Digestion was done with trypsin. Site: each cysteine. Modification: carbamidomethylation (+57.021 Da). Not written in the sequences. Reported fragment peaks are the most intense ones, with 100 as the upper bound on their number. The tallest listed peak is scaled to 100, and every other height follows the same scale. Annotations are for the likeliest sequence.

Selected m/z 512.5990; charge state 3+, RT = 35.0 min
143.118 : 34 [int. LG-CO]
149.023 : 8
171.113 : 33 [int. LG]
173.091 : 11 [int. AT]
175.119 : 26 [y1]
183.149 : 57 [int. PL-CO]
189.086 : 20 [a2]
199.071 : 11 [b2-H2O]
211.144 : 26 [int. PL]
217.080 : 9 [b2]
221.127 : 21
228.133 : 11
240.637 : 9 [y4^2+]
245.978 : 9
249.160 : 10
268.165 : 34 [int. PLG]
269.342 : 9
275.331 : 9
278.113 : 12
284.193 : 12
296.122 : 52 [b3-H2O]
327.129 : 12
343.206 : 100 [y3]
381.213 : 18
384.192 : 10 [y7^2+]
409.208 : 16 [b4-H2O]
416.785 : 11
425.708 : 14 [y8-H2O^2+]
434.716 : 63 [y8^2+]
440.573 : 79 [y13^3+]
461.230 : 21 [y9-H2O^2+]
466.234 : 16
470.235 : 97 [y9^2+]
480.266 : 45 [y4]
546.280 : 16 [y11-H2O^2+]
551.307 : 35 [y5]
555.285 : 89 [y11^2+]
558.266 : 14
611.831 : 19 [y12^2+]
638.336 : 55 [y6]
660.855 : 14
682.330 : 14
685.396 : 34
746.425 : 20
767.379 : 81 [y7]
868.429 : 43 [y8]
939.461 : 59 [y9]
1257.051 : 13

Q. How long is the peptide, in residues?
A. The peptide has 15 residues.

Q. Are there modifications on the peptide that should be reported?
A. No modification to report.

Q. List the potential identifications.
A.
1. ESPLGLATESAHPAR, firm